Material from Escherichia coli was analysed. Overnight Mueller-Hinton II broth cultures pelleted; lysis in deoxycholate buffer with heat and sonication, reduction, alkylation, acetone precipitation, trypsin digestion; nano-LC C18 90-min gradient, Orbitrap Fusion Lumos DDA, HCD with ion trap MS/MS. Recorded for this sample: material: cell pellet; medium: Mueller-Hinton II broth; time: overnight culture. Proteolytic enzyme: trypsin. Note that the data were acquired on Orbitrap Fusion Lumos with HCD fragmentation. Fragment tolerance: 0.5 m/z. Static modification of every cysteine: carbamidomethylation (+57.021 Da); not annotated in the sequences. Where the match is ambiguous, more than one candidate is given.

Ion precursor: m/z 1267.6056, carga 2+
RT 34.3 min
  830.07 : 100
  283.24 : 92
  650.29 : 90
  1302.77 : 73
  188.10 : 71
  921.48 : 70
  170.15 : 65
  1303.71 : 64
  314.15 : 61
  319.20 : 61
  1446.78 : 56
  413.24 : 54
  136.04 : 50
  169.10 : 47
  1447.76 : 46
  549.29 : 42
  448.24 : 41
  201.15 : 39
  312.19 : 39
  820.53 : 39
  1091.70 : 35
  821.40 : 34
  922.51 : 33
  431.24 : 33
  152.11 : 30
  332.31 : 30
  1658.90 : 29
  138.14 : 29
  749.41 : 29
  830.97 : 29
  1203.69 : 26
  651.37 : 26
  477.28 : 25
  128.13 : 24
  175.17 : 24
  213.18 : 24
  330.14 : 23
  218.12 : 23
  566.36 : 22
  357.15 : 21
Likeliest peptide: VTETYPANPN(deam)GSPNGITAVTTESGR
Confidence: 30%
Other candidates: VTETYPANPNGSPN(deam)GITAVTTESGR [10%]
The doubt is over which residue is modified.
Precursor neutral mass: 2533.197 Da
Ions assigned for the leading candidate: 136.04 = immonium Y, 175.17 = y1, 201.15 = b2, 312.19 = b3-H2O, 319.20 = y3, 330.14 = b3, 413.24 = b4-H2O, 431.24 = b4, 448.24 = y4, 549.29 = y5, 566.36 = a5, 650.29 = y6, 651.37 = y6 M+1, 749.41 = y7, 820.53 = y8, 830.07 = y17++, 921.48 = y9, 922.51 = y9 M+1, 1091.70 = y11, 1302.77 = y13, 1303.71 = y13 M+1, 1446.78 = y15, 1447.76 = y15 M+1, 1658.90 = y17